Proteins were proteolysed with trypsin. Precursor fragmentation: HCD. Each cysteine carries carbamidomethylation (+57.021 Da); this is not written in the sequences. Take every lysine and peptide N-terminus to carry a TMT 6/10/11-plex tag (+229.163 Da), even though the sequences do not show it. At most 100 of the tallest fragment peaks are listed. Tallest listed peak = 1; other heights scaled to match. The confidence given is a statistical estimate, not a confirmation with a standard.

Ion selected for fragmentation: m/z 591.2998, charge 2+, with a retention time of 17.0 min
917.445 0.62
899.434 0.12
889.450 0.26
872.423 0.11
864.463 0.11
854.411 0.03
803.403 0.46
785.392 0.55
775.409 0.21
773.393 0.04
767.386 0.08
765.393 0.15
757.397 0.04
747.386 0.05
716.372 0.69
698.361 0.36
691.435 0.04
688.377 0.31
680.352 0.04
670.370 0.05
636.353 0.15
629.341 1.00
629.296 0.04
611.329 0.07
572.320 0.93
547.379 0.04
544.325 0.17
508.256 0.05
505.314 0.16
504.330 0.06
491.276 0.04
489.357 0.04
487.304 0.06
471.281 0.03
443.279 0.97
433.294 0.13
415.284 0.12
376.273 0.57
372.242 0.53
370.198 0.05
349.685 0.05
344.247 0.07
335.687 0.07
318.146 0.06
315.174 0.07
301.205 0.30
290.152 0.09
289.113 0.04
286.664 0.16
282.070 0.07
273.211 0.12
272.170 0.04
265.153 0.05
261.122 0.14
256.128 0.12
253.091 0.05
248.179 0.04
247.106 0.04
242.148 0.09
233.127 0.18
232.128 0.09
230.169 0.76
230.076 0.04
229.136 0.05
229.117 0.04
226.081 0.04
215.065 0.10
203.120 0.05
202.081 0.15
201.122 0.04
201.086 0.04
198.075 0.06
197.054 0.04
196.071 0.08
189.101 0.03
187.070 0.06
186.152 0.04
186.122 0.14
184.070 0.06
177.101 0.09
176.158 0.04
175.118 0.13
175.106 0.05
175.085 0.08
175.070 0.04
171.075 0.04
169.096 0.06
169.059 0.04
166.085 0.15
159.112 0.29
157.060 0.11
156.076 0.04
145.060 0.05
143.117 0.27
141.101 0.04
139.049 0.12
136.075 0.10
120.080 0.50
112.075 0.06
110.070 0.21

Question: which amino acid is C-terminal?
It is phenylalanine (F).

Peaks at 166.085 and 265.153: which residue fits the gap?
Taking the difference yields 99.068, in agreement with valine (V), residue mass 99.068.

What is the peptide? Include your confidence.
AAAEGSSNVF, 0.99

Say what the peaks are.
166.085: y1 +F; 265.153: y2 +V; 301.205: b1 +A; 372.242: b2 +A; 443.279: b3 +A; 572.320: b4 +E; 629.341: b5 +G; 716.372: b6 +S; 803.403: b7 +S; 917.445: b8 +N; 611.329: b5-H2O; 698.361: b6-H2O; 785.392: b7-H2O; 899.434: b8-H2O; 273.211: a1; 344.247: a2; 415.284: a3; 544.325: a4; 688.377: a6; 775.409: a7; 889.450: a8; 145.060: internal-GS; 157.060: internal-SS-H2O; 169.059: internal-EG-H2O; 175.070: internal-SS; 184.070: internal-SN-H2O; 187.070: internal-EG; 201.086: internal-AE; 202.081: internal-SN; 289.113: internal-SSN; 120.080: immonium F; 230.169: intact tag

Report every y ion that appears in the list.
y1 and y2.